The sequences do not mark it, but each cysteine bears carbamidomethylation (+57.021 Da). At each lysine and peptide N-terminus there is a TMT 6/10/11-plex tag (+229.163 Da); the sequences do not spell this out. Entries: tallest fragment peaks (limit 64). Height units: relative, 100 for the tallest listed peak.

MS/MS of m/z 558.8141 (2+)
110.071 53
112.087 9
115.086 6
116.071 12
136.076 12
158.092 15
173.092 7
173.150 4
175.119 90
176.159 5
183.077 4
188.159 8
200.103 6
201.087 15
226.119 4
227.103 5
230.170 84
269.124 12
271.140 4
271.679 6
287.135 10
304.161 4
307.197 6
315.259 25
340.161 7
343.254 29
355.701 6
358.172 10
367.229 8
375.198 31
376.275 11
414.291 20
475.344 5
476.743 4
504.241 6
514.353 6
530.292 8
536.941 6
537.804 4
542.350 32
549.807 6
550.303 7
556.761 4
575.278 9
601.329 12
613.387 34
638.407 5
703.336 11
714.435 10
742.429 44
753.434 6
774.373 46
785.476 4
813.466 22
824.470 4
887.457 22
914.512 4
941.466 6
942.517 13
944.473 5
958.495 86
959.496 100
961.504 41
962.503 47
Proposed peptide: LAQAEAER (low); alternatively IAQAEAER (low)
These differ only by I and L, which have the same mass.
Observed mass: 1115.614 Da
Explained peaks for the first candidate: 112.087 [imm R-NH3]; 158.092 [y1-NH3]; 173.092 [internal AE-CO]; 175.119 [y1]; 183.077 [internal AE-H2O]; 200.103 [internal AQ]; 201.087 [internal AE]; 230.170 [cleaved tag]; 271.140 [internal AQA]; 287.135 [y2-NH3]; 304.161 [y2]; 315.259 [a1]; 343.254 [b1]; 358.172 [y3-NH3]; 375.198 [y3]; 414.291 [b2]; 504.241 [y4]; 514.353 [a3]; 542.350 [b3]; 549.807 [prec-H2O 2+]; 550.303 [prec-NH3 2+]; 575.278 [y5]; 613.387 [b4]; 703.336 [y6]; 714.435 [a5]; 742.429 [b5]; 774.373 [y7]; 785.476 [a6]; 813.466 [b6]; 914.512 [a7]; 942.517 [b7]

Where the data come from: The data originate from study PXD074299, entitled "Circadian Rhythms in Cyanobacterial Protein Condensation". In terms of species, the sample is from Synechococcus elongatus PCC 7942 = FACHB-805. The enzyme used for digestion was trypsin. Instrument: Orbitrap Fusion Lumos (fragmentation by HCD).